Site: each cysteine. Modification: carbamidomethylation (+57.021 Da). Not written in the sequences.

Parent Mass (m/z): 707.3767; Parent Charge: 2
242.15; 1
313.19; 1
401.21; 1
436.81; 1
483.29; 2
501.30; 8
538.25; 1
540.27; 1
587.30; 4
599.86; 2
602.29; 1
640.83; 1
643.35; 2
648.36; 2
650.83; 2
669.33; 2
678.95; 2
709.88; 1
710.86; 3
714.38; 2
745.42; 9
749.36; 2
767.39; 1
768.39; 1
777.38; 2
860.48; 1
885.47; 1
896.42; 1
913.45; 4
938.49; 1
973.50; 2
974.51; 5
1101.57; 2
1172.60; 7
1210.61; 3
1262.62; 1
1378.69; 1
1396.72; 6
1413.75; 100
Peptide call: LQAQNNPFPK(lac)GK - 85%
Mods: lactylation on K10
Calculated mass: 1412.7412 Da
Precursor error: -1.7 ppm
Explained intensity: 78%
Protein: Mitochondrial glutathione transporter SLC25A40 (Slc25a40, Q8BGP6)
Residues: 44-55
Taxon: Mus musculus
Neutral mass: 1412.739 Da
Fragment ions: {"1413.75": "parent", "745.42": "y6", "501.30": "y4", "1172.60": "y10", "913.45": "b8", "1210.61": "b10", "648.36": "y5", "973.50": "y8", "1101.57": "y9", "483.29": "y4-H2O", "749.36": "b7-NH3", "669.33": "b6", "650.83": "y11^2", "313.19": "b3", "896.42": "b8-NH3", "538.25": "b5-NH3", "242.15": "b2"}

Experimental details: Derived from Mus musculus. Conditions of this sample: material: kidney. Protease: trypsin. Acquisition instrument: timsTOF Pro. Fragments with a clear isotope pattern were recalculated as singly charged ions.